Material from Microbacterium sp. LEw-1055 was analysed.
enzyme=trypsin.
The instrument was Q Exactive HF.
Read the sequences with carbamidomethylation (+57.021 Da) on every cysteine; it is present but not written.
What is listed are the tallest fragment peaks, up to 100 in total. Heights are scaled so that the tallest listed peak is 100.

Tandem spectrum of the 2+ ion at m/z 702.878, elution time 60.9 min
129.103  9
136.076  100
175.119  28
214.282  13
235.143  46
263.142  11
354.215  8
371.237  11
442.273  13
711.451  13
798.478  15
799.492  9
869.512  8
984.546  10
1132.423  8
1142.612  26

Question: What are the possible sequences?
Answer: VYSADASGIVAPVR
Estimated confidence: near certain

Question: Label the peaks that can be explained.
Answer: Imm-Y = 136.076, a2+ = 235.143, y1+ = 175.119, y12+ = 1142.612, y8+ = 798.478, y4+ = 442.273, y7+ = 711.451, y3+ = 371.237, b2+ = 263.142, y10+ = 984.546, y9+ = 869.512, y3-NH3+ = 354.215

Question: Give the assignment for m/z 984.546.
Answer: m/z 984.546 = y10+; the last 10 residues (DASGIVAPVR), charge 1+.